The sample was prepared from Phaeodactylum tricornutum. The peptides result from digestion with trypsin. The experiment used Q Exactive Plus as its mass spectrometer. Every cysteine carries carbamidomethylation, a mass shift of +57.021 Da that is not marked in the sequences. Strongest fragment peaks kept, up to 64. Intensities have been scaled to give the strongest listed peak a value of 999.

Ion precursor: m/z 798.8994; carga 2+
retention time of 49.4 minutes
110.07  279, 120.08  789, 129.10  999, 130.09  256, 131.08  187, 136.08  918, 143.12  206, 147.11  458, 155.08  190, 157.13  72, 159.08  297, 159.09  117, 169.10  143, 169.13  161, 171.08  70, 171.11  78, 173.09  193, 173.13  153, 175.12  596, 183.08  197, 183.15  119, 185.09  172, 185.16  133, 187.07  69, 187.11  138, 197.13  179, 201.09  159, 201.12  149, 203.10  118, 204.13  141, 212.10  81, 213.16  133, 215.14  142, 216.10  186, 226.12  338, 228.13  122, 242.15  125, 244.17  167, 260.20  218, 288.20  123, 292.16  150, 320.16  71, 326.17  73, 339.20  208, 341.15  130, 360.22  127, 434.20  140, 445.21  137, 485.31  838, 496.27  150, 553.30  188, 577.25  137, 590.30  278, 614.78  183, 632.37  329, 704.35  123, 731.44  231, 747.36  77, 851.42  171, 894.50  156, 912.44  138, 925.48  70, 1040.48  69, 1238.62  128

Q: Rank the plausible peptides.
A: EAGTTNEYVFPQIK (prob. 99%)

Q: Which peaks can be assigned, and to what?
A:
m/z 129.10: y1-H2O
m/z 136.08: imm. Y
m/z 485.31: y4
m/z 120.08: imm. F
m/z 147.11: y1
m/z 632.37: y5
m/z 130.09: y1-NH3
m/z 731.44: y6
m/z 260.20: y2
m/z 339.20: int PQI
m/z 183.08: b2-H2O
m/z 173.09: a2
m/z 201.09: b2
m/z 894.50: y7
m/z 341.15: b4-H2O
m/z 1238.62: y10

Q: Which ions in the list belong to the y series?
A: y1, y2, y4, y5, y6, y7 and y10.

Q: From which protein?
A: Triosephosphate isomerase/glyceraldehyde-3-phosphate dehydrogenase (TPI-GapC3, Q9LE93), residues 159 to 172.

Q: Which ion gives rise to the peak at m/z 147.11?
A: That's y1 at m/z 147.11, in other words the last residue (K), charge 1+.

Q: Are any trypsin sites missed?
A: No site was missed.